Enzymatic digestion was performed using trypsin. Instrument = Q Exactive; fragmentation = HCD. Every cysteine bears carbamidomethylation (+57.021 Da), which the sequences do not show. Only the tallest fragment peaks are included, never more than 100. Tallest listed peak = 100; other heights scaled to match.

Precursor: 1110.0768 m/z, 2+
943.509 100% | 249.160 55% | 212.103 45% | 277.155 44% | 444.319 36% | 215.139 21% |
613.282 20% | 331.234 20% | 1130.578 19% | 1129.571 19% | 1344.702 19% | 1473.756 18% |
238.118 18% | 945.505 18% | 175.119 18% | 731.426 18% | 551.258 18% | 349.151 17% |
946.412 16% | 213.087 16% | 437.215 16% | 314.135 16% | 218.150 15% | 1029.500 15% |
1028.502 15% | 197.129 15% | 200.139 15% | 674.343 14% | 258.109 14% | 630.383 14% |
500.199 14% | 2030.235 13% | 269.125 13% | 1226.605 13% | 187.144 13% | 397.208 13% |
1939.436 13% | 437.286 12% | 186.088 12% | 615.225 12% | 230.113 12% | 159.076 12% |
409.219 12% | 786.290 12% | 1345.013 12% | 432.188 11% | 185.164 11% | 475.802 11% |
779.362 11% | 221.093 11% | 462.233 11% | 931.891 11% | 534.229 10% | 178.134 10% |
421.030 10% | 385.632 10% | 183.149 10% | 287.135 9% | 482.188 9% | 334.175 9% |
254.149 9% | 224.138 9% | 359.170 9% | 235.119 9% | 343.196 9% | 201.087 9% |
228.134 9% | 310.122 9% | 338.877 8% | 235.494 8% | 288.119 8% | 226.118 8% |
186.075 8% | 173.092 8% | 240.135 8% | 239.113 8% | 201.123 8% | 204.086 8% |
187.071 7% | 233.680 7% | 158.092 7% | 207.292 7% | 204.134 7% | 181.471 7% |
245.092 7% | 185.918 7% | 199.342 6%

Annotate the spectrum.
218.150,y2
331.234,y3
444.319,y4
630.383,y6
731.426,y7
943.509,y9
1129.571,y11
277.155,b2
334.175,b3
462.233,b4
200.139,y2-18
201.123,y2-17
249.160,a2
269.125,internal-GQT-18
287.135,internal-GQT
288.119,internal-TGE
314.135,internal-PDT
343.196,internal-QTL
349.151,internal-YGQ
397.208,internal-LADP
500.199,internal-PDTGE
613.282,internal-PDTGEI
1130.578,y11 isotope

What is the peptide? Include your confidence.
LYGQTLAETLADPDTGEIIAK
Probability: 99%

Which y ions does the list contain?
y2, y3, y4, y6, y7, y9 and y11.

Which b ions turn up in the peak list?
b2, b3 and b4.

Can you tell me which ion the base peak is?
The ion y9 accounts for m/z 943.509: the last 9 residues (PDTGEIIAK), charge 1+.

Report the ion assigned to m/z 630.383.
For m/z 630.383, the assignment is y6: the last 6 residues (GEIIAK), charge 1+.